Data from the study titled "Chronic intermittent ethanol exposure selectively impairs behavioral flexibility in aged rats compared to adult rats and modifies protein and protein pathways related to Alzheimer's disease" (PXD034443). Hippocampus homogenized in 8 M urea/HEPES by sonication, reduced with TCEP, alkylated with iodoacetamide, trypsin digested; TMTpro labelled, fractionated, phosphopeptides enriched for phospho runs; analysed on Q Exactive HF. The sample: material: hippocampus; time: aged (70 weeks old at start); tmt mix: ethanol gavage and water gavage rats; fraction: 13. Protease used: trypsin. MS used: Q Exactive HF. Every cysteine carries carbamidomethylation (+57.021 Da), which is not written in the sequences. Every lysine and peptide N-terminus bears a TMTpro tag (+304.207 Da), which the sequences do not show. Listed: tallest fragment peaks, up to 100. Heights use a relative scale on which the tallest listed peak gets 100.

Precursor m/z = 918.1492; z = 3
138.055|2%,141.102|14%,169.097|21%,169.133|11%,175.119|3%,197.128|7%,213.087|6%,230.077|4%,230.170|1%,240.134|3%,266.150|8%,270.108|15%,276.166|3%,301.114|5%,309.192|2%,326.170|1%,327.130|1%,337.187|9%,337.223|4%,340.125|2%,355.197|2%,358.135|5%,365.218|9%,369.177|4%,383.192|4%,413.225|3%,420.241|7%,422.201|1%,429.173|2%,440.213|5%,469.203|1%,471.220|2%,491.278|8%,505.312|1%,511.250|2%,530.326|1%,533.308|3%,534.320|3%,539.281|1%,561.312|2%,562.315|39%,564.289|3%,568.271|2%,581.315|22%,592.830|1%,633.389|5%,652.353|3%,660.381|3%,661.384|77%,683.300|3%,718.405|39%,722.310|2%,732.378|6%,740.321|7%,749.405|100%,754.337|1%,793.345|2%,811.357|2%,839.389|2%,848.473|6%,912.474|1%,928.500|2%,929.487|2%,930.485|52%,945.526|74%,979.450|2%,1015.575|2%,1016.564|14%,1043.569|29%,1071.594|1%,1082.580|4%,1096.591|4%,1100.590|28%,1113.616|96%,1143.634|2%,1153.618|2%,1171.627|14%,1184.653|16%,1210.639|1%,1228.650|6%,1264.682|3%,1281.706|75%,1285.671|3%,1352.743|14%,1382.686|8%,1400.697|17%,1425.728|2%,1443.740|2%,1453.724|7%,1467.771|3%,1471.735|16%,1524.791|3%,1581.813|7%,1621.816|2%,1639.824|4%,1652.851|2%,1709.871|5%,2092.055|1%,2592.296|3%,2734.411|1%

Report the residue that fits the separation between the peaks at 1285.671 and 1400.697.
A difference of 115.026 is observed; it matches aspartate (D), residue mass 115.027.

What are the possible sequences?
1) DAAVGPDLGAGGDAPAPAPVPAPAHTR	99%

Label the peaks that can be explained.
- internal AP-CO, 141.102
- internal AP, 169.097
- internal PV-CO, 169.133
- y1, 175.119
- internal PV, 197.128
- internal PD, 213.087
- internal GGD, 230.077
- internal APA, 240.134
- internal PAP, 266.150
- internal GPD, 270.108
- y2, 276.166
- internal AGGD, 301.114
- internal PDL, 326.170
- internal APAP, 337.187
- internal PAPV, 365.218
- internal VGPD, 369.177
- internal GPDL, 383.192
- y3, 413.225
- b1, 420.241
- b2, 491.278
- internal PDLGAG, 511.250
- internal PAPAPV, 533.308
- a3, 534.320
- b3, 562.315
- y5-NH3, 564.289
- y5, 581.315
- y12++, 592.830
- a4, 633.389
- y6, 652.353
- b4, 661.384
- b5, 718.405
- y7-NH3, 732.378
- y7, 749.405
- y8, 848.473
- prec-NH3+++, 912.474
- y9-NH3, 928.500
- b7, 930.485
- y9, 945.526
- a8, 1015.575
- y10, 1016.564
- b8, 1043.569
- b9-H2O, 1082.580
- y11-NH3, 1096.591
- b9, 1100.590
- y11, 1113.616
- a10, 1143.634
- b10-H2O, 1153.618
- b10, 1171.627
- y12, 1184.653
- b11-H2O, 1210.639
- b11, 1228.650
- y13-NH3, 1264.682
- y13, 1281.706
- b12, 1285.671
- y14, 1352.743
- b13-H2O, 1382.686
- b13, 1400.697
- a14, 1443.740
- b14-H2O, 1453.724
- y15, 1467.771
- b14, 1471.735
- y16, 1524.791
- y17, 1581.813
- b16-H2O, 1621.816
- b16, 1639.824
- y18, 1652.851
- y19, 1709.871
- y23, 2092.055